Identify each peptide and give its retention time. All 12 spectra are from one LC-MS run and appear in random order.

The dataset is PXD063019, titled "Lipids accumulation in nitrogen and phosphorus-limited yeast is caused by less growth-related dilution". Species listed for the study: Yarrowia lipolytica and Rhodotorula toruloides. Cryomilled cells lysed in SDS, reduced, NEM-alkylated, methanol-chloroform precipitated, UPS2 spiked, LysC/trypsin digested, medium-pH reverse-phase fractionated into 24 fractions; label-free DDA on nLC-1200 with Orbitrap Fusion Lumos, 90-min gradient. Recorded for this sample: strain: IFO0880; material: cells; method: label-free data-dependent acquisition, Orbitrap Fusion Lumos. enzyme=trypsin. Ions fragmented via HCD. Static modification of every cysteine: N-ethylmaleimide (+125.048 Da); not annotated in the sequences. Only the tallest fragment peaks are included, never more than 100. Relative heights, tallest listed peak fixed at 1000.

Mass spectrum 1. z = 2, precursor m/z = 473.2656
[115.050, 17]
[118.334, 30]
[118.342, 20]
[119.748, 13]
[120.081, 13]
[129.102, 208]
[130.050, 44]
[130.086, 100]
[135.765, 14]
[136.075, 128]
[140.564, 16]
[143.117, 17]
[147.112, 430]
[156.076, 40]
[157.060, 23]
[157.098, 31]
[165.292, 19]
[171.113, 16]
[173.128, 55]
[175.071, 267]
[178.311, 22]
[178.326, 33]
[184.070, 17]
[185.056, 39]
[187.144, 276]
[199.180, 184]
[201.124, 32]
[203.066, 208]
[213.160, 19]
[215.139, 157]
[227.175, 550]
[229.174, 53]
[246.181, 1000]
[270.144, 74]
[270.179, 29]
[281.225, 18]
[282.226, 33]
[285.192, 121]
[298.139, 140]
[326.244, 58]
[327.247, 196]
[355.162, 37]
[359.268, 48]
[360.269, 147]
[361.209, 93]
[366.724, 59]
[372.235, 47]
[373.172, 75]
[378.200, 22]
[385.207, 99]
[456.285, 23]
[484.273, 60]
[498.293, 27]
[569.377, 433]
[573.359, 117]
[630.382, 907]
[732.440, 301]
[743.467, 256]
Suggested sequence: DSLGVLDVK (confident, 99%)
Annotated peaks:
ion	m/z
y2	246.181
y6	630.382
y1	147.112
a2	175.071
y7	743.467
y1-H2O	129.102
b2	203.066
b3-H2O	298.139
y5	573.359
y1-NH3	130.086
int GVLD	385.207
y3	361.209
b4	373.172
int SL-CO	173.128
y7²⁺	372.235
b2-H2O	185.056
b4-H2O	355.162
int SL	201.124
int GV	157.098
int LGV	270.179
y4-H2O	456.285
int VL	213.160
int LG-CO	143.117
int LG	171.113
RT: 57.4 min

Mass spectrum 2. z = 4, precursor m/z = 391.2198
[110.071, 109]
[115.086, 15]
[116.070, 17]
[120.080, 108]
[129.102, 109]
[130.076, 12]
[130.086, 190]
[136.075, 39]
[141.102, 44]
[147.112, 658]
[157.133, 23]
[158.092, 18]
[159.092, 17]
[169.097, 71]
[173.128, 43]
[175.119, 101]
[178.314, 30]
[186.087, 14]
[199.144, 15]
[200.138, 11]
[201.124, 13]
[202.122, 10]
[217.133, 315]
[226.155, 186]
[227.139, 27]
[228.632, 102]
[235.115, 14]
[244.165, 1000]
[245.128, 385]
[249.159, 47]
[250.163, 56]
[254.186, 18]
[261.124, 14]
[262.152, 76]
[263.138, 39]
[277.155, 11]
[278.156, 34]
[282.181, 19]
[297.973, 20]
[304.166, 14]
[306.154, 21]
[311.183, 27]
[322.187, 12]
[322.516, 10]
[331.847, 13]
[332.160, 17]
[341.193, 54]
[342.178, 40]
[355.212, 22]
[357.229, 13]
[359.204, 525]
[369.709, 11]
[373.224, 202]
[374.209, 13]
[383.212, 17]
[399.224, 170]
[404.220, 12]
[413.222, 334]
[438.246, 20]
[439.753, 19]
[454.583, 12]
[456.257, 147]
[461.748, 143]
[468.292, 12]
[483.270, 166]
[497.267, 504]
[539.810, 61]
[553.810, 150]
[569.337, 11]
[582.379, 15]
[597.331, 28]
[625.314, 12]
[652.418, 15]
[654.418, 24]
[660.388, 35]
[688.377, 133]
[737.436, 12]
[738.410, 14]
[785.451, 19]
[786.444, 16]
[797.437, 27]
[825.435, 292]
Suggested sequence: SLRPSFHPALPPSR (confident, 99%)
Annotated peaks:
ion	m/z
y3	359.204
b9²⁺	497.267
y2-NH3	245.128
b7²⁺	413.222
b7	825.435
b10²⁺	553.810
y4	456.257
b8²⁺	461.748
b6	688.377
imm H	110.071
imm F	120.080
y4²⁺	228.632
y1	175.119
y2	262.152
int PA	169.097
y9³⁺	341.193
int PA-CO	141.102
a2	173.128
y3-NH3	342.178
a7	797.437
int HPA	306.154
y4-H2O	438.246
int PAL	282.181
y1-NH3	158.092
int PSF	332.160
b2	201.124
b3	357.229
b9³⁺	331.847
y12³⁺	454.583
y7	737.436
b7-H2O²⁺	404.220
y5	569.337
RT: 43.1 min

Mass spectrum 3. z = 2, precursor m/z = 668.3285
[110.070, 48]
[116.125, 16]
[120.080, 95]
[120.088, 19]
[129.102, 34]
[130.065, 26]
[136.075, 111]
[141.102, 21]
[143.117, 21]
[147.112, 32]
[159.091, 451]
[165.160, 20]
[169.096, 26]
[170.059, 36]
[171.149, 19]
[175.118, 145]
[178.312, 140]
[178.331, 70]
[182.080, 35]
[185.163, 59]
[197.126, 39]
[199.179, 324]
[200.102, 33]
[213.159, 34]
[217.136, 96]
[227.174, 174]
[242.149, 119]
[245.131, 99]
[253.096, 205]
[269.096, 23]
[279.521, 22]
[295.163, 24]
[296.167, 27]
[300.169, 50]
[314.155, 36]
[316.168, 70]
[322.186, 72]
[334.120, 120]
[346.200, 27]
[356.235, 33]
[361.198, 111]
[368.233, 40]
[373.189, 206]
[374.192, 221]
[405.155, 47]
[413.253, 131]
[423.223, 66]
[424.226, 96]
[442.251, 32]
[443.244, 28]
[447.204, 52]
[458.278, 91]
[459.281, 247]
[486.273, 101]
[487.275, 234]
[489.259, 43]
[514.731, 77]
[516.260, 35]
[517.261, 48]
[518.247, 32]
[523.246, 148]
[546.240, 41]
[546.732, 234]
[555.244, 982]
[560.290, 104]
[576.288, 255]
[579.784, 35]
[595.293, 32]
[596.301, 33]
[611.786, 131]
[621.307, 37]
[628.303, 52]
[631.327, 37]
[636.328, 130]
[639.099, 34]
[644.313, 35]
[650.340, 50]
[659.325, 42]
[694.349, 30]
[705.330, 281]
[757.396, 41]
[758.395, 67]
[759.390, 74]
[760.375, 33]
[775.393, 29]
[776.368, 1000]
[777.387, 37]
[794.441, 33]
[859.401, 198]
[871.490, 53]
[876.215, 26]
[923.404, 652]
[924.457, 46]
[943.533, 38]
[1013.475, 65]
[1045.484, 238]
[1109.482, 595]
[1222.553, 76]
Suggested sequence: ILWM[+15.9949]AESQWR (confident, 99%)
Annotated peaks:
ion	m/z
y6	776.368
y8²⁺	555.244
y7	923.404
y8	1109.482
imm W	159.091
a2	199.179
y5	705.330
y4	576.288
y8-CH4SO	1045.484
y8-NH3²⁺	546.732
y7-CH4SO	859.401
b2	227.174
y8-CH4SO²⁺	523.246
y1	175.118
y9²⁺	611.786
b3	413.253
prec-CH4SO²⁺	636.328
int WM[+15.9949]	334.120
y2	361.198
b4	560.290
int LWM[+15.9949]	447.204
int LW	300.169
int WM[+15.9949]A	405.155
y3	489.259
prec-H2O²⁺	659.325
y8-H2O²⁺	546.240
b5	631.327
y9-CH4SO²⁺	579.784
b6	760.375
RT: 61.1 min

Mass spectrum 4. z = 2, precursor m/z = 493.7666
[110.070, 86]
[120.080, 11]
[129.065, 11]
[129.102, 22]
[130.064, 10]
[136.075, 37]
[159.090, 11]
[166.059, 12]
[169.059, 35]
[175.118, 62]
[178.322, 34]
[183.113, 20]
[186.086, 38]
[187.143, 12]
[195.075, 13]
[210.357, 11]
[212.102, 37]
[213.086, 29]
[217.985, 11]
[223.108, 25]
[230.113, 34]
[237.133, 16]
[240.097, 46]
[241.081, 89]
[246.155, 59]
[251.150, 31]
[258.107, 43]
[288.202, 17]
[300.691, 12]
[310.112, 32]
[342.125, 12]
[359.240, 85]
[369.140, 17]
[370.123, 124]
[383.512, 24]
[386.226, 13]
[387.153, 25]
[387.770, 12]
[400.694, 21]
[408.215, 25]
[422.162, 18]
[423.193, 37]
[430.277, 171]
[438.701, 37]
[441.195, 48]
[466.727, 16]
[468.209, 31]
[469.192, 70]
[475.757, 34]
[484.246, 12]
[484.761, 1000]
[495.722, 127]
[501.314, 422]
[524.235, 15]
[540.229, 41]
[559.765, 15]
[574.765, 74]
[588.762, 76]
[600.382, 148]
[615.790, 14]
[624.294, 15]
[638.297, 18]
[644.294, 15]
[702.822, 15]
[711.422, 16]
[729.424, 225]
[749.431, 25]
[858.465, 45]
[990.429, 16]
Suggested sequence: QEEVAALAR (confident, 99%)
Annotated peaks:
ion	m/z
prec-H2O²⁺	484.761
y5	501.314
y7	729.424
y4	430.277
y6	600.382
b3-NH3	370.123
b2-NH3	241.081
y3	359.240
b4-NH3	469.192
y1	175.118
y2	246.155
b2-H2O	240.097
y8	858.465
b2	258.107
b5-NH3	540.229
a2	230.113
b4-H2O	468.209
b3	387.153
b3-H2O	369.140
y6²⁺	300.691
RT: 32.5 min

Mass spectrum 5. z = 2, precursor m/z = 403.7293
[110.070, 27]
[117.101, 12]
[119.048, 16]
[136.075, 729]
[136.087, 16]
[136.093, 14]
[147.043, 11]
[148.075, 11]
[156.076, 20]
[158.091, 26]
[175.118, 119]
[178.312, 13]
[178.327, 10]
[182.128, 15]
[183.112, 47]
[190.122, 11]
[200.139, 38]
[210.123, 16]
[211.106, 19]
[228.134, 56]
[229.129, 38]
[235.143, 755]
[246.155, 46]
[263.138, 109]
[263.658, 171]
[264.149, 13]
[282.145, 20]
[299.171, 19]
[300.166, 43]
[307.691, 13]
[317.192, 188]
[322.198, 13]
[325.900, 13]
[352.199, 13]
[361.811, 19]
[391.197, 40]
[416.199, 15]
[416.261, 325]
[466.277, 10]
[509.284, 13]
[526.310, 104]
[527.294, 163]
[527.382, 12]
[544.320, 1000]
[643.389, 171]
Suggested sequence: YVQVAAR (confident, 99%)
Annotated peaks:
ion	m/z
y5	544.320
a2	235.143
imm Y	136.075
y4	416.261
y3	317.192
y6	643.389
y5-NH3	527.294
y1	175.118
b2	263.138
int VQ	228.134
y2	246.155
y3-NH3	300.166
b3	391.197
y2-NH3	229.129
int VQ-CO	200.139
y1-NH3	158.091
int QVA	299.171
y5-NH3²⁺	264.149
y6²⁺	322.198
RT: 21.5 min

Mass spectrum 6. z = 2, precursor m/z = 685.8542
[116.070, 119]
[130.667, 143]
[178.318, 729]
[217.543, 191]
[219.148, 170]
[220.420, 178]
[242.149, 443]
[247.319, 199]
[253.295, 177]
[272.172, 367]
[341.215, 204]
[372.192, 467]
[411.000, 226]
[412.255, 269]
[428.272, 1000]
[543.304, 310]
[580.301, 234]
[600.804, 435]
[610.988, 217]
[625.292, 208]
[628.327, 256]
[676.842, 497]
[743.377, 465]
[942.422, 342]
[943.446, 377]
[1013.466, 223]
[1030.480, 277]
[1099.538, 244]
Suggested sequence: LGAVATDAEDRPR (confident, 99%)
Annotated peaks:
ion	m/z
y3	428.272
prec-H2O²⁺	676.842
y6²⁺	372.192
y6	743.377
b3	242.149
y11²⁺	600.804
b10	943.446
y2	272.172
y8-NH3	942.422
y4	543.304
y9	1030.480
b5	412.255
b7	628.327
b11	1099.538
y9-NH3	1013.466
b4	341.215
RT: 25.4 min

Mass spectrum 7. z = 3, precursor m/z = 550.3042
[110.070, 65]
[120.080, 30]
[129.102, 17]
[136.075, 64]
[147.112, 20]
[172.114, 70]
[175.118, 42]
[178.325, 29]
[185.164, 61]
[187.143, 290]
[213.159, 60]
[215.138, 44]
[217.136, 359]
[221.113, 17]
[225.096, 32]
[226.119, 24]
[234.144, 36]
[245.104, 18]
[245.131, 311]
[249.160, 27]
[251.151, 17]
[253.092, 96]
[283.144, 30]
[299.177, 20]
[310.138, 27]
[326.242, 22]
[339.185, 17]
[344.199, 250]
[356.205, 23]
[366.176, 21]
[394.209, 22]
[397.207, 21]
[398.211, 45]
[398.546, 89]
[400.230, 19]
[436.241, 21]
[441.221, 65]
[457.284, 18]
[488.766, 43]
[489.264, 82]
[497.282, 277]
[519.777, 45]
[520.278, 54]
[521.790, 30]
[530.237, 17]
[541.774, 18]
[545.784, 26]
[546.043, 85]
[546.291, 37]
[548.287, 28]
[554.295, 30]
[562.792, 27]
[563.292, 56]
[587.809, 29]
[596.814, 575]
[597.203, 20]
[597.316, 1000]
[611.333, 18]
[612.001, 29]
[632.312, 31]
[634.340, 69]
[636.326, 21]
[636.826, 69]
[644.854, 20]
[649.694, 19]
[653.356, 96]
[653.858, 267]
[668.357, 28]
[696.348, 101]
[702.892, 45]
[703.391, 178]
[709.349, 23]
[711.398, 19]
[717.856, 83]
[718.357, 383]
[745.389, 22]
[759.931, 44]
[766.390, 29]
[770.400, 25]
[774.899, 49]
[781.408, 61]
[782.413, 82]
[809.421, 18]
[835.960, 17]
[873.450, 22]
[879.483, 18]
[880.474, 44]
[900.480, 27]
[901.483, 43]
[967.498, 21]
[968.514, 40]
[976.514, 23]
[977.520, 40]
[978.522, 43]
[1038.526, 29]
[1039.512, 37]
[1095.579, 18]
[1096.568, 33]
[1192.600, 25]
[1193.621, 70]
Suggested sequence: MLVLPGASVFHPPQR (confident, 99%)
Annotated peaks:
ion	m/z
y11²⁺	596.814
a2	217.136
b2	245.131
y4	497.282
b3	344.199
y12²⁺	653.356
y5	634.340
imm H	110.070
y6	781.408
y9²⁺ M+1	520.278
y9²⁺	519.777
y13²⁺	702.892
y7	880.474
y1	175.118
imm F	120.080
y11-H2O²⁺	587.809
y10²⁺	548.287
int PGA	226.119
int LVL	326.242
y8	967.498
y3	400.230
b4	457.284
y10	1095.579
RT: 70.7 min

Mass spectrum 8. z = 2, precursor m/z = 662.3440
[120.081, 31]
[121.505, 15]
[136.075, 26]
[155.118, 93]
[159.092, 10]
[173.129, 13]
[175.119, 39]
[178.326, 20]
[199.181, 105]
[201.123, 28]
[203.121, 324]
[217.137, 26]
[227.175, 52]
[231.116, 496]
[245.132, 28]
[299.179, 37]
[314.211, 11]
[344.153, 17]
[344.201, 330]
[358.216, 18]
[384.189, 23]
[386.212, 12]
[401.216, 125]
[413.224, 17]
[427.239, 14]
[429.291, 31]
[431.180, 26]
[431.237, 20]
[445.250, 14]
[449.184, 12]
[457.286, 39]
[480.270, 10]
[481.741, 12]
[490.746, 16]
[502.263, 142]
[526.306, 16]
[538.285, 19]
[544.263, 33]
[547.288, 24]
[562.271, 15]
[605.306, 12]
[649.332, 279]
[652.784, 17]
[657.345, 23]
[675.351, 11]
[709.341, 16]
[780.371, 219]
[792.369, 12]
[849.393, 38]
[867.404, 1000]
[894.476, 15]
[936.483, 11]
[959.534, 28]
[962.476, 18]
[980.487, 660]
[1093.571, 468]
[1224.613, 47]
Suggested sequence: VMIISMFTPER (confident, 99%)
Annotated peaks:
ion	m/z
y7	867.404
y8	980.487
b2	231.116
y9	1093.571
b3	344.201
a2	203.121
y5	649.332
y6	780.371
y4	502.263
y3	401.216
int II-CO	199.181
int II	227.175
y10	1224.613
y1	175.119
b4	457.286
y7-H2O	849.393
imm F	120.081
a4	429.291
int MI	245.132
int IS	201.123
int MI-CO	217.137
y9²⁺	547.288
y3-NH3	384.189
b6-H2O	657.345
y9-H2O²⁺	538.285
y8-H2O	962.476
int MII	358.216
b5-H2O	526.306
y8²⁺	490.746
int MIIS	445.250
int IS-CO	173.129
y8-H2O²⁺	481.741
b6	675.351
RT: 82.2 min

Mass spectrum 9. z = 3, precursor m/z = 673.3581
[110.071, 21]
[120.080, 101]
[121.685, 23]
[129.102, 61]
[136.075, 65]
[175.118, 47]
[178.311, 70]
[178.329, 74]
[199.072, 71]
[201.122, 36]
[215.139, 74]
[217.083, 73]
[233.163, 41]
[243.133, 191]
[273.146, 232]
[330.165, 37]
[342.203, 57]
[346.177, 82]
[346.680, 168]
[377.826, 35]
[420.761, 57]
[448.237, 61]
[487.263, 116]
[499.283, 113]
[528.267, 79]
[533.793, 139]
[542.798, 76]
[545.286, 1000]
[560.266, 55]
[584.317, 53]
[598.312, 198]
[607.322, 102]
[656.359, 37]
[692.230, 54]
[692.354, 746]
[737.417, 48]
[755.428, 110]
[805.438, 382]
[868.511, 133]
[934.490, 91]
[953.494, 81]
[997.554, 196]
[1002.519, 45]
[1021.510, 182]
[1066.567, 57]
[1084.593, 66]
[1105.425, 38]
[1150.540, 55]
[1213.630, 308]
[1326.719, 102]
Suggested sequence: IEVKPTSIESEIFPAMAR (confident, 99%)
Annotated peaks:
ion	m/z
y5	545.286
y6	692.354
y7	805.438
b11	1213.630
y5²⁺	273.146
b11-H2O²⁺	598.312
b9	997.554
b2	243.133
y9	1021.510
y6²⁺	346.680
b10-H2O²⁺	533.793
b8	868.511
b9²⁺	499.283
b7	755.428
b11²⁺	607.322
b12	1326.719
imm F	120.080
y8	934.490
y5-NH3	528.267
b10²⁺	542.798
a2	215.139
int ES	217.083
int ES-H2O	199.072
b10	1084.593
y4	448.237
b10-H2O	1066.567
b3	342.203
y10	1150.540
b7-H2O	737.417
y1	175.118
int SIE	330.165
int SI	201.122
RT: 77.0 min

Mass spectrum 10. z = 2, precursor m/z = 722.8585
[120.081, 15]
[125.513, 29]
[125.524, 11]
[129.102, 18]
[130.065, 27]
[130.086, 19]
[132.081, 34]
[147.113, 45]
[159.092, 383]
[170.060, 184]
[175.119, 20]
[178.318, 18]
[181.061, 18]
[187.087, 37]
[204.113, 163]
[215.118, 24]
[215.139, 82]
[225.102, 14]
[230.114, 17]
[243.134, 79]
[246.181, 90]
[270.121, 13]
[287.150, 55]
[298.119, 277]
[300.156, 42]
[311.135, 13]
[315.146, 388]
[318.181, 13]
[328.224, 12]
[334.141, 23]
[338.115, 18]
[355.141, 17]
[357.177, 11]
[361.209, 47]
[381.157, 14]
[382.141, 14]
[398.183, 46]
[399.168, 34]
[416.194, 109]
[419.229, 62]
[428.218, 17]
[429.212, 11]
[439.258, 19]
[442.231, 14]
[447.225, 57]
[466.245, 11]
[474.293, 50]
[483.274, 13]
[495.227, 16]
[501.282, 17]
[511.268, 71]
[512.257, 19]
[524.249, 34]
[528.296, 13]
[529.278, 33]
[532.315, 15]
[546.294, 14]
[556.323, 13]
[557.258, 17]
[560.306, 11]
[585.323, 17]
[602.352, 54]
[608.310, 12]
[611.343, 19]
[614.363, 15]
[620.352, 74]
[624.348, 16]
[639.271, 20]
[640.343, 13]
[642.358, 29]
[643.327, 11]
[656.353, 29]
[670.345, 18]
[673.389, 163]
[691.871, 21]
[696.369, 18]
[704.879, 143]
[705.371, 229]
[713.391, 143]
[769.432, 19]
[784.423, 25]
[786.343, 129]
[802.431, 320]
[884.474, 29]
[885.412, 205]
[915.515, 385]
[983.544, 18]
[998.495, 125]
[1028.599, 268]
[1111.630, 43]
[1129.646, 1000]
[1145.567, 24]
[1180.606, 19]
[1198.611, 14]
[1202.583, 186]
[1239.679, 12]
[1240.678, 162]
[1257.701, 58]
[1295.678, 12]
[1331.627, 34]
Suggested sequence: IEGFIVFDYADR (confident, 99%)
Annotated peaks:
ion	m/z
y7	885.412
y10	1202.583
y6	786.343
y8	998.495
a2	215.139
b2	243.134
a4	419.229
b4	447.225
b3	300.156
y11	1331.627
y4	524.249
y9	1145.567
y5	639.271
y1	175.119
imm F	120.081
a5	532.315
b5	560.306
b4-H2O	429.212
Apparently also in the isolation window: WQTLIEAQLDVK, 2+, precursor 722.40. Ions: y1 147.113, y2 246.181, b2 315.146, y3 361.209, b3 416.194, y4 474.293, b4 529.278, y5 602.352, b5 642.358, y6 673.389, y7 802.431, y8 915.515, y9 1028.599, y10 1129.646, b10 1198.611, y11 1257.701
RT: 82.8 min

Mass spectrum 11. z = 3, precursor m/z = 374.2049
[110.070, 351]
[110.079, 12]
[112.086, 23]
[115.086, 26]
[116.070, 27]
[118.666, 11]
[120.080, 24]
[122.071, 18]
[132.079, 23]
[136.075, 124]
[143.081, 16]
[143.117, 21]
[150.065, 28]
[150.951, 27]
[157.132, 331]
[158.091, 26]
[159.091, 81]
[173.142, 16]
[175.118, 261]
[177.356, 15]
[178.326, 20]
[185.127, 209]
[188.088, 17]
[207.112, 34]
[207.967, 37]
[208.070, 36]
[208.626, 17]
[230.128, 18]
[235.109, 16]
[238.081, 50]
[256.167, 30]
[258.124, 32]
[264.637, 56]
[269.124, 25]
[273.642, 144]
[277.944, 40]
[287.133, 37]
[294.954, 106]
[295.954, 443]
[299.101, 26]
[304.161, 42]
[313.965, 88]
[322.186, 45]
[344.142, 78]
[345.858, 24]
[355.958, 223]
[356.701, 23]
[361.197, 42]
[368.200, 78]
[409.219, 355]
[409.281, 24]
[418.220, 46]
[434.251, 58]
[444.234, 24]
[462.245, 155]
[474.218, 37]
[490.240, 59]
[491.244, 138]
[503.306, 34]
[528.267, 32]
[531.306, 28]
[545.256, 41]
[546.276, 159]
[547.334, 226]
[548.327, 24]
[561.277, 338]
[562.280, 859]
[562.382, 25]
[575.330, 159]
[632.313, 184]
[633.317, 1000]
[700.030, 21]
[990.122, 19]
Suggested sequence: RFGTLHSFR (confident, 99%)
Annotated peaks:
ion	m/z
y3	409.219
imm H	110.070
y1	175.118
a5	547.334
b5	575.330
y4	546.276
b4	462.245
y4²⁺	273.642
prec-H2O³⁺	368.200
a4	434.251
y4-H2O²⁺	264.637
y2	322.186
b3	361.197
y4-H2O	528.267
y1-NH3	158.091
imm F	120.080
b4-H2O	444.234
b6²⁺	356.701
imm R-NH3	112.086
RT: 29.5 min

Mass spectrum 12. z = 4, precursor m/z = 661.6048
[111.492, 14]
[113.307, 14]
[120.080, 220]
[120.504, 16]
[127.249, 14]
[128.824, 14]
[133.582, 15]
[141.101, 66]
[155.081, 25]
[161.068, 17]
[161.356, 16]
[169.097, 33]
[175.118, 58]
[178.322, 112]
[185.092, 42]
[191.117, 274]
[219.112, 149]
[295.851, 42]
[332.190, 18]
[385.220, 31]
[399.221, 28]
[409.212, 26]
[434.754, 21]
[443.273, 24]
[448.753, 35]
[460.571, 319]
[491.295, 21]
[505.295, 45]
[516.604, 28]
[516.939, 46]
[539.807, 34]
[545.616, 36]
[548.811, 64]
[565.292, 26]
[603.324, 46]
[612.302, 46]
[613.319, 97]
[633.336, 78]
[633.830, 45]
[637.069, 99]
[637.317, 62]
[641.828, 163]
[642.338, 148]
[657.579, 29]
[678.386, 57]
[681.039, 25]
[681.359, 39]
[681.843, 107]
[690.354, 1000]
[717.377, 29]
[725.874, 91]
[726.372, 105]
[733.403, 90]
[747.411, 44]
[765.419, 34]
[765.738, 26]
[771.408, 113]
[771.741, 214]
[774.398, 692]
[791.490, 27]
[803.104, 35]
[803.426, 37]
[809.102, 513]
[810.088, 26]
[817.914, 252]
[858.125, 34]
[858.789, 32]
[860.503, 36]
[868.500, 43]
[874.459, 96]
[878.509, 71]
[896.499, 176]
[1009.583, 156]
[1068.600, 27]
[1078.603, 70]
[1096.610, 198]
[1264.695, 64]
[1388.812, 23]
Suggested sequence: AFLDRPPVLSPAPGPSEQGPEGLRR (confident, 99%)
Annotated peaks:
ion	m/z
y13²⁺	690.354
y15²⁺	774.398
y23³⁺	809.102
y13³⁺	460.571
a2	191.117
y16²⁺	817.914
imm F	120.080
y22³⁺ M+1	771.741
b10	1096.610
b8	896.499
y12²⁺	641.828
b9	1009.583
b2	219.112
y22³⁺	771.408
y13-NH3²⁺	681.843
y14²⁺ M+1	726.372
y11²⁺	613.319
y17²⁺	874.459
y14²⁺	725.874
b10-H2O	1078.603
int PA-CO	141.101
b10²⁺	548.811
b12	1264.695
y1	175.118
b5	603.324
y15³⁺ M+1	516.939
b9²⁺	505.295
a8	868.500
int SP	185.092
y16³⁺	545.616
b8²⁺	448.753
y24³⁺	858.125
b10-H2O²⁺	539.807
int PA	169.097
int LDR	385.220
y15³⁺	516.604
b7²⁺	399.221
y11³⁺	409.212
int PG	155.081
y20³⁺	681.039
RT: 59.6 min